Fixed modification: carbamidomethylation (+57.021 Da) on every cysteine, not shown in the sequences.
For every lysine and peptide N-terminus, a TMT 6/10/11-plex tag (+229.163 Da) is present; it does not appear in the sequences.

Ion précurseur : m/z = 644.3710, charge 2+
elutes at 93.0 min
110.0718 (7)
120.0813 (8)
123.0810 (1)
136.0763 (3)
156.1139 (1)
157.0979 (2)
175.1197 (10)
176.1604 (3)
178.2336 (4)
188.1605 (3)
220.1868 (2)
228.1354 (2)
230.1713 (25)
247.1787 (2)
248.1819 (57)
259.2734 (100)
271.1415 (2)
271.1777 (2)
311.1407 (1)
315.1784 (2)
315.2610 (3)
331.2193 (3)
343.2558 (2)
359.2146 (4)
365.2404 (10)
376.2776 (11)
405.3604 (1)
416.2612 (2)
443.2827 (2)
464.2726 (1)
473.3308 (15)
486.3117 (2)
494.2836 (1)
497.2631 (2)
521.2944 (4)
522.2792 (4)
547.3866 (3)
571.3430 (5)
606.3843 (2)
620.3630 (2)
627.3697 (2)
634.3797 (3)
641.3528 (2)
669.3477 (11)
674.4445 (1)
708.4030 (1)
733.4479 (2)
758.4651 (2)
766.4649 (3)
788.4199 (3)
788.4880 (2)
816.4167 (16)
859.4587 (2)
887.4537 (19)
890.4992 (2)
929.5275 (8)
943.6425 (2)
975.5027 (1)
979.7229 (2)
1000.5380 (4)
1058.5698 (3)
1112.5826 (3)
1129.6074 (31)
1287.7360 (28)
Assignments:
imm. F 120.0813
imm. Y 136.0763
y(1) 175.1197
whole tag 230.1713
y(2)-NH3 271.1777
a(1) 331.2193
b(1) 359.2146
a(2) 494.2836
b(2) 522.2792
a(3) 641.3528
b(3) 669.3477
y(6) 766.4649
a(4) 788.4199
b(4) 816.4167
a(5) 859.4587
b(5) 887.4537
y(7) 929.5275
b(6) 1000.5380
p 1287.7360
Possible identities:
1) EYFFALLR, 99%
Mods: only the fixed ones | Molecular formula: C61[13C]4H95N12[15N]O14 | Calculated mass: 1286.7226 Da | Error: +3.8 ppm | Matched intensity: 33% | Bonds covered: 7 of 7 | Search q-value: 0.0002 | Source protein: Tryptophan synthase alpha chain (trpA, P07601) | Order taken from the database: none

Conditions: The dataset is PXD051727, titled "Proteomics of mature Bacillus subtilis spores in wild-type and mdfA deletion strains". The biological source of the sample is Bacillus subtilis PY79. Sample conditions: strain: PY79; material: mature spores; extract: high pH reversed-phase peptide fraction; fraction: 8. Digest: trypsin. Mass spectrometer: Orbitrap Fusion.